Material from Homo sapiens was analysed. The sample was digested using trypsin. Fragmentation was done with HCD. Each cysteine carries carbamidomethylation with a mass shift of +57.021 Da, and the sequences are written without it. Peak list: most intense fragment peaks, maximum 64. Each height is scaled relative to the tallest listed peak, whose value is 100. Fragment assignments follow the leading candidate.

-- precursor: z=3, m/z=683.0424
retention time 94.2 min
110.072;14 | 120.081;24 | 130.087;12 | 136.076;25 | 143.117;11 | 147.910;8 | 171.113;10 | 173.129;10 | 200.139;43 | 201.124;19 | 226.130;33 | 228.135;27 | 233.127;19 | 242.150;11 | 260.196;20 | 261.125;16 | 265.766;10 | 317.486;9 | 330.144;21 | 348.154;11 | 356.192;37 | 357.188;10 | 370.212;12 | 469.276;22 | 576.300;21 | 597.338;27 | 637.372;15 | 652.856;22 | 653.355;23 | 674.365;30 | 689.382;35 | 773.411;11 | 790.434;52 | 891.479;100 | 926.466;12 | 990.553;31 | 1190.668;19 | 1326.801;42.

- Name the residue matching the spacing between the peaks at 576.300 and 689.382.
  The gap is 113.082, which matches leucine or isoleucine (L/I), residue mass 113.084.

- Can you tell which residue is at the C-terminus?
  K = lysine.

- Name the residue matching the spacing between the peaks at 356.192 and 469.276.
  Delta = 113.084; match: leucine or isoleucine (L/I) (residue mass 113.084).

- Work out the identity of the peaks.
  891.48 is y8, 790.43 is y7, 200.14 is a2, 356.19 is b3, 689.38 is y6, 990.55 is y9, 228.14 is b2, 597.34 is b5, 136.08 is immonium Y, 469.28 is b4, 330.14 is int. PYS-H2O, 576.30 is y5, 260.20 is y2, 201.12 is int. SL, 233.13 is int. PY-CO, 1190.67 is y11, 261.13 is int. PY, 130.09 is y1-NH3, 926.47 is b8-H2O, 370.21 is int. QLQ, 773.41 is y7-NH3, 348.15 is int. PYS, 242.15 is int. LQ, 173.13 is int. SL-CO

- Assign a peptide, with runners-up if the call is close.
  NLQLQPYSLVTTLNSDLK
Est. probability: 99%

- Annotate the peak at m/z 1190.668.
  At m/z 1190.668 the ion is y11, which denotes the last 11 residues (SLVTTLNSDLK), charge 1+.

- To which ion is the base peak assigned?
  That peak, m/z 891.479, is y8: the last 8 residues (TTLNSDLK), charge 1+.

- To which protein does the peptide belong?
  Apolipoprotein B-100 (APOB, P04114), residues 1785 to 1802.